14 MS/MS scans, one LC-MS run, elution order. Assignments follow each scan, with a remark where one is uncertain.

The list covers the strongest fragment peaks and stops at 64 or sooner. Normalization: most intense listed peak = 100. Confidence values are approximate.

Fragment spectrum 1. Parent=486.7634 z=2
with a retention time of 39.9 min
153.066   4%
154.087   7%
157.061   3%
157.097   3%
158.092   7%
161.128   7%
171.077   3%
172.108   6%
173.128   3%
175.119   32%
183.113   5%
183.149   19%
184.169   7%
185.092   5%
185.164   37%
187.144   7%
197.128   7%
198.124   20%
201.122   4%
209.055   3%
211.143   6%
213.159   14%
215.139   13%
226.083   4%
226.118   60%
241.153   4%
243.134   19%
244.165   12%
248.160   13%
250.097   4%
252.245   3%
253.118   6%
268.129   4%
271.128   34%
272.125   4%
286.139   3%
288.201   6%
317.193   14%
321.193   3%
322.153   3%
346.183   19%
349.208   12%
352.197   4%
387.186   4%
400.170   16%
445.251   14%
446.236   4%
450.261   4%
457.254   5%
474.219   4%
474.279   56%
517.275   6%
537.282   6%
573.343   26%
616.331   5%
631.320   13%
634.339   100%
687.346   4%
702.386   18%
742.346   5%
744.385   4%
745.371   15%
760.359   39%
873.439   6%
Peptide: VLENAEGAR[Methyl], probability 0.35 / VLENAE[Methyl]GAR, probability 0.15 / another sequence or form, probability 0.50
The peaks do not settle the modification site.
Precursor neutral mass: 971.512 Da
Interpreted peaks (first sequence):
- 317.193: y3+
- 446.236: y4+
- 517.275: y5+
- 631.320: y6+
- 760.359: y7+
- 873.439: y8+
- 213.159: b2+
- 172.108: y1-NH3+
- 742.346: y7-H2O+
- 185.164: a2+

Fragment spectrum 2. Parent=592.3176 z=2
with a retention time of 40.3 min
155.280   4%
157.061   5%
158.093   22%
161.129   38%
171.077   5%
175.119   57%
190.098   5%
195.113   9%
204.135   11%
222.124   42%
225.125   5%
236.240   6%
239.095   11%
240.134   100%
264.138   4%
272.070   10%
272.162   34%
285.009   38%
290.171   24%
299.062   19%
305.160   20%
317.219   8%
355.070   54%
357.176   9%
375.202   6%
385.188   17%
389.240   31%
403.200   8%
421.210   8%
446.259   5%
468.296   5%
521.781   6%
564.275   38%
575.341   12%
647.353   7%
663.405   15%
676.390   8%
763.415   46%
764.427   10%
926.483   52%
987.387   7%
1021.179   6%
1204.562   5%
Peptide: EKYSTSVVEK[Methyl], probability 0.80 / EKYSTSVVE[Methyl]K, probability 0.10
The peaks do not settle the modification site.
Species: Mus musculus; Precursor neutral mass: 1182.621 Da
Interpreted peaks (first sequence):
- 161.129: y1+
- 290.171: y2+
- 389.240: y3+
- 575.341: y5+
- 676.390: y6+
- 763.415: y7+
- 926.483: y8+
- 421.210: b3+
- 272.162: y2-H2O+
- 240.134: b2-H2O+
- 403.200: b3-H2O+

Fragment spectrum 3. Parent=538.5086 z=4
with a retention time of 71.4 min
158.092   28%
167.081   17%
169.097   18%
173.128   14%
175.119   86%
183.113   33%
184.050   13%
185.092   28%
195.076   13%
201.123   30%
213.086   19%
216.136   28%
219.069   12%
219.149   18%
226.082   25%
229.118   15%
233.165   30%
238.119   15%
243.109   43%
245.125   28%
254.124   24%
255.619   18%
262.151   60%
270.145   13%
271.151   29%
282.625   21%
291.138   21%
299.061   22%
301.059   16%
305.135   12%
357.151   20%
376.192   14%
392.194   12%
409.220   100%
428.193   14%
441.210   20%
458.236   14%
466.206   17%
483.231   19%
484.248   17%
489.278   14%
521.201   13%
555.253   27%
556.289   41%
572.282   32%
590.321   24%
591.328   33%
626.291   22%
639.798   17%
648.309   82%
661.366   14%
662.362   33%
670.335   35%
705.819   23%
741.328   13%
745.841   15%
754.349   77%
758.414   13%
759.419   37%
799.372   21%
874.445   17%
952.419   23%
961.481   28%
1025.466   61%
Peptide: SKNQNAPDNRPEENFFSR via the M+1 peak, probability 0.99
Chemical formula: C90H136N30O32; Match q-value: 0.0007; Species: Mus musculus; Precursor neutral mass: 2150.005 Da (M+1 peak)
Interpreted peaks:
- 175.119: y1+
- 262.151: y2+
- 409.220: y3+
- 556.289: y4+
- 670.335: y5+
- 799.372: y6+
- 1025.466: y8+
- 648.309: y10++
- 705.819: y11++
- 754.349: y12++
- 216.136: b2+
- 458.236: b4+
- 572.282: b5+
- 158.092: y1-NH3+
- 245.125: y2-NH3+
- 392.194: y3-NH3+
- 639.798: y10-NH3++
- 745.841: y12-NH3++
- 441.210: b4-NH3+
- 555.253: b5-NH3+
- 626.291: b6-NH3+
- 952.419: b9-NH3+
- 169.097: internal AP
- 185.092: internal PD-CO
- 213.086: internal PD
- 243.109: internal NQ
- 271.151: internal NR
- 357.151: internal NQN
- 483.231: internal PDNR

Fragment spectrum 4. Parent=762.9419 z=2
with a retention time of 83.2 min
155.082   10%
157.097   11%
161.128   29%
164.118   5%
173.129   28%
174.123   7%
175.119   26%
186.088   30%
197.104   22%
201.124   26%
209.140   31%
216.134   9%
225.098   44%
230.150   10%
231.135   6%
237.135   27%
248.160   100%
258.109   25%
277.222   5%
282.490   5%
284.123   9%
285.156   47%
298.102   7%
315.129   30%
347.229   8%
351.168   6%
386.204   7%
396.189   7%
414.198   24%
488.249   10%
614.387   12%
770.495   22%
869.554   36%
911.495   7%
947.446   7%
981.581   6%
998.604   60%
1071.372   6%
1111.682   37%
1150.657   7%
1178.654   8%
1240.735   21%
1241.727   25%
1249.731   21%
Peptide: not identified
Precursor neutral mass: 1523.869 Da

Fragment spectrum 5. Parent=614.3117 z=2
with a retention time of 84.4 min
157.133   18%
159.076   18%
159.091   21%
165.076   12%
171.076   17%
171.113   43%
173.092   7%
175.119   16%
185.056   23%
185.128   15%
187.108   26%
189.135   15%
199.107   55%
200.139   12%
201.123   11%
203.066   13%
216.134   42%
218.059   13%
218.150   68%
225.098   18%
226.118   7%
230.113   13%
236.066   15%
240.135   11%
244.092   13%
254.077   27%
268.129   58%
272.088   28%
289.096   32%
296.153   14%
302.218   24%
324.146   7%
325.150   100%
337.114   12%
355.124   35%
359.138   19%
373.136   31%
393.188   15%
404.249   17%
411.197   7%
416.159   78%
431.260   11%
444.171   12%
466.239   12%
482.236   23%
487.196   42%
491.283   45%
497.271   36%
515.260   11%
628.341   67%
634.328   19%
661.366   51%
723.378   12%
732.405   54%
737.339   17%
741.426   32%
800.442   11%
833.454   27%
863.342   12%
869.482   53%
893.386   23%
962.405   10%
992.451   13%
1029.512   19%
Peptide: [Formyl]-GLC[Carbamidomethyl]GAIHSSVAK, probability 0.90
Chemical formula: C51H86N16O17S; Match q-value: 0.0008; Species: Mus musculus; Precursor neutral mass: 1226.609 Da
Interpreted peaks:
- 218.150: y2+
- 404.249: y4+
- 491.283: y5+
- 628.341: y6+
- 741.426: y7+
- 869.482: y9+
- 1029.512: y10+
- 515.260: y10++
- 199.107: b2+
- 359.138: b3+
- 416.159: b4+
- 487.196: b5+
- 737.339: b7+
- 200.139: y2-H2O+
- 201.123: y2-NH3+
- 893.386: b9-H2O+
- 992.451: b10-H2O+
- 171.113: a2+
- 289.096: internal C[Carbamidomethyl]GA
- 411.197: internal HSSV

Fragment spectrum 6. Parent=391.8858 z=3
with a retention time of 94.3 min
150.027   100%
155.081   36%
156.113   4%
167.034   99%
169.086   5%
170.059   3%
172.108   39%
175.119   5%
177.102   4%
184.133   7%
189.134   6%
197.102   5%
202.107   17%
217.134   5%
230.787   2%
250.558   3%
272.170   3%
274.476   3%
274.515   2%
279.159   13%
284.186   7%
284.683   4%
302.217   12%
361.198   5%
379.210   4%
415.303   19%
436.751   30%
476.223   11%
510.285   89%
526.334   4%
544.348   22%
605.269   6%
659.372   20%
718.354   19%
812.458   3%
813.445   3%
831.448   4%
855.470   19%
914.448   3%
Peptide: GPFGRDELLR[Methyl], probability 0.90
Chemical formula: C52H84N16O15; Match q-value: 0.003; Species: Mus musculus; Precursor neutral mass: 1172.636 Da
Interpreted peaks:
- 189.134: y1+
- 302.217: y2+
- 415.303: y3+
- 544.348: y4+
- 659.372: y5+
- 436.751: y7++
- 510.285: y8++
- 155.081: b2+
- 172.108: y1-NH3+
- 526.334: y4-H2O+
- 855.470: y7-NH3+
- 361.198: internal FGR
- 476.223: internal FGRD

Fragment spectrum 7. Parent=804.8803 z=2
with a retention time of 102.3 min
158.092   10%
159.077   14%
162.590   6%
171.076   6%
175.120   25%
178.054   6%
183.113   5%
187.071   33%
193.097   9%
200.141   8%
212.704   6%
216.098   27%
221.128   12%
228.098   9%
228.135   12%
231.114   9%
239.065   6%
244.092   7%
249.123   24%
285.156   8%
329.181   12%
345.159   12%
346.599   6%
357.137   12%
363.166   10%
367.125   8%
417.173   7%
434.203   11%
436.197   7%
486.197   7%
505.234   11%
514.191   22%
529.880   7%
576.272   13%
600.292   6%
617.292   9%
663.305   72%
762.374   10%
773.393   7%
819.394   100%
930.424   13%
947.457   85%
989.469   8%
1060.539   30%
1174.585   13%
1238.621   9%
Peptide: GEFTNLQGVSAAS[Formyl]SGR, probability 0.45 / GEFTNLQGVSAASS[Formyl]GR, probability 0.45
The peaks do not settle the modification site.
Species: Mus musculus; Precursor neutral mass: 1607.746 Da
Interpreted peaks (first sequence):
- 175.120: y1+
- 434.203: y4+
- 505.234: y5+
- 576.272: y6+
- 663.305: y7+
- 762.374: y8+
- 819.394: y9+
- 947.457: y10+
- 1060.539: y11+
- 1174.585: y12+
- 187.071: b2+
- 158.092: y1-NH3+
- 930.424: y10-NH3+
- 417.173: b4-H2O+
- 159.077: a2+
- 200.141: internal NL-CO
- 216.098: internal TN
- 221.128: internal FT-CO
- 228.135: internal NL
- 231.114: internal FT-H2O
- 249.123: internal FT
- 285.156: internal QGV
- 329.181: internal TNL
- 363.166: internal FTN

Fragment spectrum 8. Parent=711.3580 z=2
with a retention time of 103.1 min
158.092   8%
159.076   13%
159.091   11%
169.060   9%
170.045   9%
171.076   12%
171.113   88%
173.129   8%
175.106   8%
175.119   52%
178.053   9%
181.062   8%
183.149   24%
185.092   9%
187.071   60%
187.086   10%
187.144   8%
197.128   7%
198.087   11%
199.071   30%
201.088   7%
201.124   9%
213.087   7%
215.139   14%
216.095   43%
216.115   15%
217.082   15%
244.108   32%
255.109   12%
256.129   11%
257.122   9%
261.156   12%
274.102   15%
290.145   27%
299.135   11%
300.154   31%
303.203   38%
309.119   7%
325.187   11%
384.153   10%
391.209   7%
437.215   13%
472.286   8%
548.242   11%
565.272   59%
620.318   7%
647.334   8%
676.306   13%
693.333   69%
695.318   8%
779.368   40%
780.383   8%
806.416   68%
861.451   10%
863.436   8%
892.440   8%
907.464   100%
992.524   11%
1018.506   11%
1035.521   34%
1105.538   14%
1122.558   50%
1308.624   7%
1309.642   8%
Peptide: LGESQTLQQFS[Formyl]R, probability 0.90
Chemical formula: C60H96N18O22; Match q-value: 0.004; Species: Mus musculus; Precursor neutral mass: 1420.701 Da
Interpreted peaks:
- 175.119: y1+
- 290.145: y2+
- 437.215: y3+
- 565.272: y4+
- 693.333: y5+
- 806.416: y6+
- 907.464: y7+
- 1035.521: y8+
- 1122.558: y9+
- 1308.624: y11+
- 171.113: b2+
- 300.154: b3+
- 158.092: y1-NH3+
- 548.242: y4-NH3+
- 676.306: y5-NH3+
- 1018.506: y8-NH3+
- 1105.538: y9-NH3+
- 159.076: internal GE-CO
- 169.060: internal GE-H2O
- 187.071: internal GE
- 187.144: internal TL-CO
- 197.128: internal TL-H2O
- 199.071: internal ES-H2O
- 215.139: internal TL
- 217.082: internal ES
- 257.122: internal QQ
- 274.102: internal GES

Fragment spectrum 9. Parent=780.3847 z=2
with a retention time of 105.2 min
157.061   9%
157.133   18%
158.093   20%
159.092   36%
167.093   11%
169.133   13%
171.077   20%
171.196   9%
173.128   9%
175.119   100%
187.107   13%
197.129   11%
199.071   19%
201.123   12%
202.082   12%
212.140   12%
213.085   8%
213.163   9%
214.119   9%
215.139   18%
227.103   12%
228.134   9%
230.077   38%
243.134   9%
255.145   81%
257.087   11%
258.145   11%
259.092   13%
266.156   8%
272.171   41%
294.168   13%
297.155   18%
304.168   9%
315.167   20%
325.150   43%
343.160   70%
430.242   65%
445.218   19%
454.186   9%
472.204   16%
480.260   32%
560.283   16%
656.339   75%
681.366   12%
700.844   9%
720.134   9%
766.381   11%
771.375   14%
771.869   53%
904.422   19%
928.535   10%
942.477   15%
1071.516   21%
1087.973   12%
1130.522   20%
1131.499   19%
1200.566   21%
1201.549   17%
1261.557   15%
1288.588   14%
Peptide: [Formyl]-NSLEEFRPEASPR, probability 0.85 / another sequence or form, probability 0.15
Chemical formula: C66H102N20O24; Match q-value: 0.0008; Species: Mus musculus; Precursor neutral mass: 1558.755 Da
Interpreted peaks:
- 175.119: y1+
- 272.171: y2+
- 430.242: y4+
- 656.339: y6+
- 480.260: y8++
- 230.077: b2+
- 343.160: b3+
- 472.204: b4+
- 904.422: b7+
- 1130.522: b9+
- 1201.549: b10+
- 1288.588: b11+
- 158.093: y1-NH3+
- 255.145: y2-NH3+
- 942.477: y8-NH3+
- 1071.516: y9-NH3+
- 1200.566: y10-NH3+
- 700.844: y12-NH3++
- 325.150: b3-H2O+
- 454.186: b4-H2O+
- 202.082: a2+
- 315.167: a3+
- 771.375: parent-H2O++
- 771.869: parent-NH3++
- 173.128: internal SL-CO
- 201.123: internal SL
- 215.139: internal LE-CO
- 227.103: internal PE
- 243.134: internal LE
- 259.092: internal EE

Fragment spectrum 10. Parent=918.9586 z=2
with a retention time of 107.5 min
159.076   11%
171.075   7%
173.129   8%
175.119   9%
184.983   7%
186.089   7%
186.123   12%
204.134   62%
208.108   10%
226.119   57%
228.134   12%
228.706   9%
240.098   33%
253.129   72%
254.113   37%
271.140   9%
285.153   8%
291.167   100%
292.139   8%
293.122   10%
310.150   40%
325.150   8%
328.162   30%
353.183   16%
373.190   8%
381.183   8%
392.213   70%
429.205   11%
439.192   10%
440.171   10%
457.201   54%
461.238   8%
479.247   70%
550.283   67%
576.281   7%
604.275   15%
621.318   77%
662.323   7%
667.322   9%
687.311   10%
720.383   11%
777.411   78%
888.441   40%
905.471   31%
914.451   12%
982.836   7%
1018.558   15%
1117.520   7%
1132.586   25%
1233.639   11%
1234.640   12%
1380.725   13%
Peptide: [Formyl]-NKGEFTNLQGVAASTSGK, probability 0.90
Chemical formula: C77H125N23O29; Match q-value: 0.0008; Species: Mus musculus; Precursor neutral mass: 1835.903 Da
Interpreted peaks:
- 204.134: y2+
- 291.167: y3+
- 392.213: y4+
- 479.247: y5+
- 550.283: y6+
- 621.318: y7+
- 720.383: y8+
- 777.411: y9+
- 905.471: y10+
- 1018.558: y11+
- 1132.586: y12+
- 1233.639: y13+
- 1380.725: y14+
- 271.140: b2+
- 328.162: b3+
- 457.201: b4+
- 604.275: b5+
- 1117.520: b10+
- 186.123: y2-H2O+
- 461.238: y5-H2O+
- 888.441: y10-NH3+
- 253.129: b2-H2O+
- 254.113: b2-NH3+
- 310.150: b3-H2O+
- 439.192: b4-H2O+
- 440.171: b4-NH3+
- 687.311: b6-H2O+
- 914.451: b8-H2O+
- 576.281: a5+
- 159.076: internal AS
- 186.089: internal QG
- 228.134: internal NL
- 1234.640: y13+ isotope

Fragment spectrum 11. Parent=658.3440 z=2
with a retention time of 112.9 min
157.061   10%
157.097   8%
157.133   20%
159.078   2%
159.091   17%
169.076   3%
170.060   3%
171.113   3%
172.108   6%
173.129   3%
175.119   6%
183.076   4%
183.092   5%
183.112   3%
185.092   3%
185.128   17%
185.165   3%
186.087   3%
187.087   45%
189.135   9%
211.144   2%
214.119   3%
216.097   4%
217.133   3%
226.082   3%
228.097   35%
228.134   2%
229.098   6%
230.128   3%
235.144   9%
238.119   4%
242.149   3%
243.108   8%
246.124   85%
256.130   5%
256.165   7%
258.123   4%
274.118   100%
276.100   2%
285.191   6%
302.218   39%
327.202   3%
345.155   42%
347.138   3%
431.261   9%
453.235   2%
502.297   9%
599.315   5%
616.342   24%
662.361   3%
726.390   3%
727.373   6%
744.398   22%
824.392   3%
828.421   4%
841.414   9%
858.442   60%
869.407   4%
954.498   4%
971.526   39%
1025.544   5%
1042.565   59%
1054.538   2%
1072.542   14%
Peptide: SWALNQNAELR[Methyl], probability 0.90
Chemical formula: C57H90N18O18; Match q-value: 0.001; Species: Mus musculus; Precursor neutral mass: 1314.673 Da
Interpreted peaks:
- 189.135: y1+
- 302.218: y2+
- 431.261: y3+
- 502.297: y4+
- 616.342: y5+
- 744.398: y6+
- 858.442: y7+
- 971.526: y8+
- 1042.565: y9+
- 274.118: b2+
- 345.155: b3+
- 172.108: y1-NH3+
- 285.191: y2-NH3+
- 599.315: y5-NH3+
- 726.390: y6-H2O+
- 727.373: y6-NH3+
- 841.414: y7-NH3+
- 954.498: y8-NH3+
- 1025.544: y9-NH3+
- 246.124: a2+
- 157.133: internal AL-CO
- 185.128: internal AL
- 186.087: internal NA
- 228.134: internal LN
- 230.128: internal WA-CO
- 243.108: internal NQ
- 258.123: internal WA
- 159.091: imm. W

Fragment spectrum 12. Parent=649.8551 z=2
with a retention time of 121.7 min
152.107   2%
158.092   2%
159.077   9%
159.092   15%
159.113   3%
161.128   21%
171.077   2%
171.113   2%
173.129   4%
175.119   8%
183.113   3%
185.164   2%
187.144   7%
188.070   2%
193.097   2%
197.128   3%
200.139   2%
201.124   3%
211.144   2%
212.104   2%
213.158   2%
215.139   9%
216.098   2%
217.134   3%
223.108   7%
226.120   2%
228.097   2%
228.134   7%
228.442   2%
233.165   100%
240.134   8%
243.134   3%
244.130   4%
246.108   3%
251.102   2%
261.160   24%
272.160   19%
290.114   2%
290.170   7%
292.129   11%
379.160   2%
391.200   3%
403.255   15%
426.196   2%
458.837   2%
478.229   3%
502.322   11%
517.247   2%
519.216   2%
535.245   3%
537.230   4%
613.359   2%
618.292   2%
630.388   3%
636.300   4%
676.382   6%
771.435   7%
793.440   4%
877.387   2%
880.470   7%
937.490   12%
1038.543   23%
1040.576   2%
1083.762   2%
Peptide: FLTGSYQVLEK[Methyl], probability 0.55 / FLTGSYQVLE[Methyl]K, probability 0.35
The peaks do not settle the modification site.
Species: Mus musculus; Precursor neutral mass: 1297.696 Da
Interpreted peaks (first sequence):
- 161.128: y1+
- 290.170: y2+
- 403.255: y3+
- 502.322: y4+
- 630.388: y5+
- 793.440: y6+
- 880.470: y7+
- 937.490: y8+
- 1038.543: y9+
- 261.160: b2+
- 272.160: y2-H2O+
- 613.359: y5-NH3+
- 233.165: a2+
- 159.077: internal TG
- 185.164: internal VL-CO
- 187.144: internal LT-CO
- 197.128: internal LT-H2O
- 200.139: internal QV-CO
- 213.158: internal VL
- 215.139: internal LT
- 223.108: internal SY-CO
- 228.097: internal TGS-H2O
- 228.134: internal QV
- 243.134: internal LE
- 246.108: internal TGS
- 251.102: internal SY
- 292.129: internal YQ
- 379.160: internal SYQ
- 478.229: internal SYQV

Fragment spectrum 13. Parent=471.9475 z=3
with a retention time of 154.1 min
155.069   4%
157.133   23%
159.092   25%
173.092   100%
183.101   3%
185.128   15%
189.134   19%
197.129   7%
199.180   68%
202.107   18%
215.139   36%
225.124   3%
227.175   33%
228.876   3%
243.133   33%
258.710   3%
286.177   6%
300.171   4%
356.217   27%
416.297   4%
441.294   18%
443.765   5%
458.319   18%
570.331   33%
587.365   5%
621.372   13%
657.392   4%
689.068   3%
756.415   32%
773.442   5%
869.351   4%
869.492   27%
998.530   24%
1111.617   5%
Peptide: TALLELWELR[Methyl]R, probability 0.50 / TALLELWELRR[Methyl], probability 0.35
The peaks do not settle the modification site.
Species: Mus musculus; Precursor neutral mass: 1412.821 Da
Interpreted peaks (first sequence):
- 458.319: y3+
- 587.365: y4+
- 773.442: y5+
- 443.765: y6++
- 621.372: y9++
- 173.092: b2+
- 286.177: b3+
- 441.294: y3-NH3+
- 570.331: y4-NH3+
- 756.415: y5-NH3+
- 869.492: y6-NH3+
- 998.530: y7-NH3+
- 1111.617: y8-NH3+
- 157.133: internal AL-CO
- 185.128: internal AL
- 199.180: internal LL-CO
- 215.139: internal LE-CO
- 225.124: internal LE-H2O
- 227.175: internal LL
- 243.133: internal LE
- 300.171: internal LW
- 356.217: internal LLE
- 159.092: imm. W

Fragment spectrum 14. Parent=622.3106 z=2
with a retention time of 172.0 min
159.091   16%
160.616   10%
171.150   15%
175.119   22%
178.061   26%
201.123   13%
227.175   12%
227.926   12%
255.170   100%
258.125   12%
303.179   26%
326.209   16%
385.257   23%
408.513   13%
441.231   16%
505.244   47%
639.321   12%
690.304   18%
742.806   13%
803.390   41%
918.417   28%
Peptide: [Formyl]-IIADLEEEQR, probability 0.90
Chemical formula: C52H86N14O21; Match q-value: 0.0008; Species: Mus musculus; Precursor neutral mass: 1242.607 Da
Interpreted peaks:
- 175.119: y1+
- 303.179: y2+
- 690.304: y5+
- 803.390: y6+
- 918.417: y7+
- 255.170: b2+
- 326.209: b3+
- 441.231: b4+
- 227.175: a2+

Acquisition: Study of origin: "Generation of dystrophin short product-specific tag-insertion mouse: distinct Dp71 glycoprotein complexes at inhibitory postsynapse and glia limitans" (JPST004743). The origin of the sample is Mus musculus. Digested with trypsin. The instrument was Q Exactive, and the fragmentation method was HCD.